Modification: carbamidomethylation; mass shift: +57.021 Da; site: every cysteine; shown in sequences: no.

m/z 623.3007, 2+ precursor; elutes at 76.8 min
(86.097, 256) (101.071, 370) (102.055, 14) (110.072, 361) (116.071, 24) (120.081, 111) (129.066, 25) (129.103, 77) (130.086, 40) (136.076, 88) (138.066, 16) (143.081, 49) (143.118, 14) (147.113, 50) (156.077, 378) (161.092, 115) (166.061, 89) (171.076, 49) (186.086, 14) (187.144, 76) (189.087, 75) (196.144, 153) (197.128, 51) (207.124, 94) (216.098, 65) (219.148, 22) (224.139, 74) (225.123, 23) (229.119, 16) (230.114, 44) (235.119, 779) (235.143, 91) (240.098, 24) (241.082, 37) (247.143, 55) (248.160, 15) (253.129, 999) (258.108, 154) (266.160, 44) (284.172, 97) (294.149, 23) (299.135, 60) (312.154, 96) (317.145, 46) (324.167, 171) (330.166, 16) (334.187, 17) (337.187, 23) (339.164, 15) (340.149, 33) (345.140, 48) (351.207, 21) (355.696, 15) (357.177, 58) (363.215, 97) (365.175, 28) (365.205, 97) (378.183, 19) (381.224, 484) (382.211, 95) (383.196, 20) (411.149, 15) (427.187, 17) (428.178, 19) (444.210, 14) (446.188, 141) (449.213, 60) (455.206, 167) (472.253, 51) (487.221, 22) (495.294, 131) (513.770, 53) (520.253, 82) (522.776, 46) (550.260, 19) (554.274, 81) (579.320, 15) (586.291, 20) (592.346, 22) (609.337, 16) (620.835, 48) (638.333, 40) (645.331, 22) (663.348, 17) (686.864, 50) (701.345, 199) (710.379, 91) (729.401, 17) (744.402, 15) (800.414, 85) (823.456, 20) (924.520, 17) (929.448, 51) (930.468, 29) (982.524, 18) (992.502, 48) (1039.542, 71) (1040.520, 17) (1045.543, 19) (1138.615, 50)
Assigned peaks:
156.077 y1
253.129 y2
324.167 y3
455.206 y4
554.274 y5
701.345 y6
800.414 y7
929.448 y8
189.087 b2
317.145 b3
446.188 b4
138.066 y1-H2O
235.119 y2-H2O
520.253 y9-H2O²⁺
171.076 b2-H2O
299.135 b3-H2O
428.178 b4-H2O
161.092 a2
339.164 internal QEV-H2O
345.140 internal SQE
357.177 internal QEV
378.183 internal FVM
444.210 internal SQEV
101.071 imm Q
102.055 imm E
110.072 imm H
120.081 imm F
Sequences that fit:
- TSQEVFVMAPH - 0.99
Theoretical neutral mass: 1244.5860 Da | Precursor mass error: +0.7 ppm | Matched intensity: 53% | Cleavages seen: 9 of 10 | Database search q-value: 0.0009 | Source protein: Vitellogenin (NEMVEDRAFT_v1g205229, A7S177) | Organism: Nematostella vectensis | Order not fixed by the main ion series: T1-S2

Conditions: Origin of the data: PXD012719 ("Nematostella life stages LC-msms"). Sampled organism(s): Nematostella vectensis. Protease: trypsin. Instrument used: Q Exactive. Fragmentation used: HCD.